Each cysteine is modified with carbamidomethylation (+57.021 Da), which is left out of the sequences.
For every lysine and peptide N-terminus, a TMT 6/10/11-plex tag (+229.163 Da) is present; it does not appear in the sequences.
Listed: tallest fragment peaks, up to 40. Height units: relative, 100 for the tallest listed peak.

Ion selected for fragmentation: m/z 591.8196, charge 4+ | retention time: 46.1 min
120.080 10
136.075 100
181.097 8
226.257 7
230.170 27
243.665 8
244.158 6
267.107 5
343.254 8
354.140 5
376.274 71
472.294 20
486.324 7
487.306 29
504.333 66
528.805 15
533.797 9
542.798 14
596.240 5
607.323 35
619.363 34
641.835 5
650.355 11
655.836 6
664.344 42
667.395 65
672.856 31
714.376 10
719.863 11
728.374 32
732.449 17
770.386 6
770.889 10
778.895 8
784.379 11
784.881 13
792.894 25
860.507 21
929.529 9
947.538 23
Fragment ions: 376.274: y_1+, 504.333: y_2+, 667.395: y_3+, 343.254: b_1+, 472.294: b_2+, 619.363: b_3+, 732.449: b_4+, 860.507: b_5+, 947.538: b_6+, 542.798: b_7++, 607.323: b_8++, 664.344: b_9++, 728.374: b_10++, 792.894: b_11++, 486.324: y_2-H2O+, 487.306: y_2-NH3+, 244.158: y_2-NH3++, 929.529: b_6-H2O+, 533.797: b_7-H2O++, 655.836: b_9-NH3++, 719.863: b_10-NH3++, 784.379: b_11-NH3++, 267.107: internal HE, 354.140: internal SHE, 120.080: F immonium, 136.075: Y immonium, 230.170: whole tag, 784.881: b_11-NH3++ isotope
Match: IEFLQSHENQEIYQK (near certain)
Mods: only the fixed ones
Elemental formula: C101[13C]8H168N24[15N]2O32
Theoretical neutral mass: 2363.2527 Da
Intensity explained: 85%
Backbone bonds with an ion: 14 of 14
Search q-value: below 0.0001
Precursor neutral mass: 2363.249 Da
Order taken from the database: none

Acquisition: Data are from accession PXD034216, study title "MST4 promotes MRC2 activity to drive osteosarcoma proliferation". The sample is from Homo sapiens. Recorded for this sample: strain: SaOS-2; material: osteosarcoma cells; tmt mix: MST4 overexpression and empty vector control, three replicates each. Protease used: trypsin. The fragmentation method was HCD, and the measurements were made on Orbitrap Fusion.